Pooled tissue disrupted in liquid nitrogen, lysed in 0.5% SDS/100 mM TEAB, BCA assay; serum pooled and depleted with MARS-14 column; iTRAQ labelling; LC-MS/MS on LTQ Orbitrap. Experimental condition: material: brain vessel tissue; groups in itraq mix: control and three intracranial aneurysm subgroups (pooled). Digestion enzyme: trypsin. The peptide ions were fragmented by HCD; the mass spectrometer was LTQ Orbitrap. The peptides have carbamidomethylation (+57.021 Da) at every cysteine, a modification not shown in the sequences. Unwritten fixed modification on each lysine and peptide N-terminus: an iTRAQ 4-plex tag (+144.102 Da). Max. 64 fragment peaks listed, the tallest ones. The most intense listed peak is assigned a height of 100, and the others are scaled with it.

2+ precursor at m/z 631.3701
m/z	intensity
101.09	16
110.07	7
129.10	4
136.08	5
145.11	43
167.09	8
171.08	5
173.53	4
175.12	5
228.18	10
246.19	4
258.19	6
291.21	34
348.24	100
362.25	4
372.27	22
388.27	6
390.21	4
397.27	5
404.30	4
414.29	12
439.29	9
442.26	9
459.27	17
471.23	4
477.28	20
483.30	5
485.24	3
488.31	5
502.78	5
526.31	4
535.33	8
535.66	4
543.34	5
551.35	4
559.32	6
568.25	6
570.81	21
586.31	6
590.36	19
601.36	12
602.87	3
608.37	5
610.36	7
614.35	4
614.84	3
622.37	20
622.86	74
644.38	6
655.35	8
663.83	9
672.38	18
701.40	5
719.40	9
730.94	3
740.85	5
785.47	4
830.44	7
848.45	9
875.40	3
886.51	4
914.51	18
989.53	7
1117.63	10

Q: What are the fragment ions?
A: 291.21 y(1) | 348.24 y(2) | 477.28 y(3) | 590.36 y(4) | 719.40 y(5) | 848.45 y(6) | 502.78 y(7)^2 | 258.19 b(1) | 414.29 b(2) | 543.34 b(3) | 672.38 b(4) | 785.47 b(5) | 914.51 b(6) | 459.27 y(3)-18 | 701.40 y(5)-18 | 830.44 y(6)-18 | 397.27 b(2)-17 | 526.31 b(3)-17 | 655.35 b(4)-17 | 644.38 a(4) | 886.51 a(6) | 622.37 parent-18^2 | 622.86 parent-17^2 | 145.11 intact tag

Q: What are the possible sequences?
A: LREEIEGK
Estimated probability: 99%